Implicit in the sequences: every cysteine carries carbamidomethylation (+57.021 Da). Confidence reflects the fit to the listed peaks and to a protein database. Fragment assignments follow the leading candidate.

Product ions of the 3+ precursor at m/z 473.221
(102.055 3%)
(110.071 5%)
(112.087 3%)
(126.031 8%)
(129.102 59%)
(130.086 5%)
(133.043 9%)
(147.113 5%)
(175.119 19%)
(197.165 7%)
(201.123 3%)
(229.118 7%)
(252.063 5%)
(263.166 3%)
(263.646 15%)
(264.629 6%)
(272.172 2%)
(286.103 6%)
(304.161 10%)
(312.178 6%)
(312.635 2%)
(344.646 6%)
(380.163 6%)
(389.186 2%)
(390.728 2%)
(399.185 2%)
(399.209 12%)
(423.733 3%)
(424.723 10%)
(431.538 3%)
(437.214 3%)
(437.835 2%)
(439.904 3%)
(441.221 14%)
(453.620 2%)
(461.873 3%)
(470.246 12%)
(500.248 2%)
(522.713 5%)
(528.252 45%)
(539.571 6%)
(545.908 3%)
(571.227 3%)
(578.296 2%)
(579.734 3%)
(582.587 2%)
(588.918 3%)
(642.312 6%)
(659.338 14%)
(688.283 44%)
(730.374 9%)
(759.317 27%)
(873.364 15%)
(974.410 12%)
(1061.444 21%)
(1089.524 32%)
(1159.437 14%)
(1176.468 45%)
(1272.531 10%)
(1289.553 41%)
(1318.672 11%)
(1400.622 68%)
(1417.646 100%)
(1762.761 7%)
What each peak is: 102.055 is imm. E; 110.071 is imm. H; 112.087 is imm. R-NH3; 133.043 is imm. C(cam); 175.119 is y1; 201.123 is int. LD-CO; 229.118 is int. LD; 264.629 is y4²⁺; 304.161 is y2; 344.646 is y5²⁺; 380.163 is y6²⁺; 441.221 is y3; 522.713 is y9-NH3²⁺; 528.252 is y4; 579.734 is y10-H2O²⁺; 642.312 is b6-NH3; 659.338 is b6; 688.283 is y5; 730.374 is b7; 759.317 is y6; 873.364 is y7; 974.410 is y8; 1061.444 is y9; 1159.437 is y10-NH3; 1176.468 is y10; 1272.531 is y11-NH3; 1289.553 is y11; 1417.646 is precursor
Rank 1: KLDSTNACSHER
Match confidence: 99%
Mods: only the fixed ones
Matched intensity: 61%
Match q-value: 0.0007
Protein match: LIM zinc-binding domain-containing protein (A0A913YTC3)
Position in protein: 62-73
Observed mass: 1416.641 Da
Order not shown by the fragments: none

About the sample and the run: Sample: Exaiptasia diaphana. Conditions of this sample: material: whole anemones; extract: TiO2 phosphopeptide enrichment after high pH fractionation. The peptides come from proteins digested with trypsin. The peak lists were processed by MaxQuant, which moves fragments of known charge to their 1+ m/z.